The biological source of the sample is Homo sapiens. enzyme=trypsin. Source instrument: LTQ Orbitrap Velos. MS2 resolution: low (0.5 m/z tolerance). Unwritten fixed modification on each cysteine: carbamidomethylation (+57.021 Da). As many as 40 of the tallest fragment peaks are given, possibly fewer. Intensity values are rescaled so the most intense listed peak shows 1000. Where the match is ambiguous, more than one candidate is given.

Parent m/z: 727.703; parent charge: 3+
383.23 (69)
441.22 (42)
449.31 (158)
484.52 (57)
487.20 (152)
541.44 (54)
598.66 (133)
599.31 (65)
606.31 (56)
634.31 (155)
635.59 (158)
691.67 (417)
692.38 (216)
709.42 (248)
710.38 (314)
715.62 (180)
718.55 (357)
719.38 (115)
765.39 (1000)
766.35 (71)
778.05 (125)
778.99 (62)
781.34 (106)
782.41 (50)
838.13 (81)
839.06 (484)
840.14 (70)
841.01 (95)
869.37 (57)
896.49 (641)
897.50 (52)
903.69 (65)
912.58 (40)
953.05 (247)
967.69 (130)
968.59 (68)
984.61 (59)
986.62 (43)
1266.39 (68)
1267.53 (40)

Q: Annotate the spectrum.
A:
765.39,y6
383.23,y6^2
449.31,y7^2
541.44,y9^2
691.67,y11^2
839.06,y13^2
896.49,y14^2
953.05,y15^2
487.20,b4-H2O
781.34,b6-H2O
766.35,y6+i
782.41,b6-H2O+i

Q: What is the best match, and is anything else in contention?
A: EFLDFFWDIAK[+4.0251]PEQETR[+6.0201] (confidence 99%)

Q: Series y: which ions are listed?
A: y6, y7, y9, y11, y13, y14 and y15.

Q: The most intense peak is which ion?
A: That peak, m/z 765.39, is y6: the last 6 residues (PEQETR), charge 1+.

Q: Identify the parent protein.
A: Myb-binding protein 1A (MYBBP1A, Q9BQG0), residues 34 to 50.